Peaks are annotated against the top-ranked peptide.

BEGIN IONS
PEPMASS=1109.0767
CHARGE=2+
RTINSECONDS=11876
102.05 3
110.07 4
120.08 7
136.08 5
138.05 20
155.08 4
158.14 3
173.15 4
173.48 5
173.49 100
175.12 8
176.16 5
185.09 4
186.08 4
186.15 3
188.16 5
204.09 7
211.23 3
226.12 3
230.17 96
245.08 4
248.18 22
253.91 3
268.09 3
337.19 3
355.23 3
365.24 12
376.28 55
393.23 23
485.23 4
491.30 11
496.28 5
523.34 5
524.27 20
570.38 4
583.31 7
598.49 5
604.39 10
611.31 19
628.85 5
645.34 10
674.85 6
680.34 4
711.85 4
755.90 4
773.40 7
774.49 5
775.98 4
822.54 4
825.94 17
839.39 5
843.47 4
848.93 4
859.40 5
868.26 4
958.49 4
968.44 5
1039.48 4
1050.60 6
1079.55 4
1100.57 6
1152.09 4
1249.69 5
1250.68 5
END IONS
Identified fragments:
376.28  y1 +K[+229.1629]
491.30  y2 +D
604.39  y3 +L
774.49  y5 +GI
1050.60  y7 +EF
1249.69  y9 +AQ
393.23  b1 +[+229.1629]-Y
524.27  b2 +M
611.31  b3 +S
839.39  b5 +PM
968.44  b6 +E
1039.48  b7 +A
365.24  a1
496.28  a2
583.31  a3
1100.57  p-NH3^2
102.05  Imm-E
120.08  Imm-F
136.08  Imm-Y
230.17  whole tag
Rank 1: [+229.1629]-YMSPMEAQEFGILDK[+229.1629]
Confidence: probable
PTMs: a TMT 6/10/11-plex tag on the N-terminus and a TMT 6/10/11-plex tag on K15
Cleavages seen: 11 of 14
Order not fixed by the main ion series: P4-M5, E9-F10, G11-I12

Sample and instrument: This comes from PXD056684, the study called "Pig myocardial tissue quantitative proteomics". Species: Sus scrofa domesticus. Conditions of this sample: strain: Large White; material: myocardial tissue. The protease here was trypsin. Setup: Orbitrap Fusion, HCD.